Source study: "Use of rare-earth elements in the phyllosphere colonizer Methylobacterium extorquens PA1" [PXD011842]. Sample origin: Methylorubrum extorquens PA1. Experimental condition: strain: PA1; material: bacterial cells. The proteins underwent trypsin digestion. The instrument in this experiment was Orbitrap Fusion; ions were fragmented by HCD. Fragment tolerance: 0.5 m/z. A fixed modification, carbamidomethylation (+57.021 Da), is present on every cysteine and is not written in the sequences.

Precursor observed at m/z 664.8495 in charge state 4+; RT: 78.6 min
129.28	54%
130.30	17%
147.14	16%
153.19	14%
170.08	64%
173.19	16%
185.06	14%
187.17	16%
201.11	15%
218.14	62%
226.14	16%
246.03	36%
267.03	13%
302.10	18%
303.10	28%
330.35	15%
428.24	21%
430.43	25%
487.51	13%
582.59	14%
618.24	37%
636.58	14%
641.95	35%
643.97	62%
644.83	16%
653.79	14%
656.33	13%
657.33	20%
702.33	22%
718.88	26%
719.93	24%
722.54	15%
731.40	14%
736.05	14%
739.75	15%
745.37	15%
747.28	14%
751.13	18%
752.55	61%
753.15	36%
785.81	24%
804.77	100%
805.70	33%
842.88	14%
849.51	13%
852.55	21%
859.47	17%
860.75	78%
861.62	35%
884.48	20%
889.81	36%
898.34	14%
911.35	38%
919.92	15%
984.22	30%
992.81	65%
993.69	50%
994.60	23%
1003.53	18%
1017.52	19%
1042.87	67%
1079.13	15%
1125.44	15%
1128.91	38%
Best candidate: NMGVTAVYTPKDYELDKIMVGLAK - very high
Modified residues: none
Formula: C119H194N28O36S2
Calculated monoisotopic mass: 2655.3652 Da
Precursor mass error: +1.4 ppm
Intensity explained: 37%
Bonds covered: 12 of 23
Protein match: Protein meaA (KEC54_01200, A0AAX3WFR7)
Stretches of unproven order: N1-M2, A6-V7, P10-D16, M19-L22
Ions assigned:
147.14: y1
218.14: y2
618.24: y6
731.40: y7
859.47: y8
430.43: y8^2+
860.75: y15^2+
911.35: y16^2+
992.81: y17^2+
718.88: y19^3+
752.55: y20^3+
804.77: y22^3+
246.03: b2
303.10: b3
201.11: y2-17
1017.52: b10-17
785.81: b14^2+ or y21^3+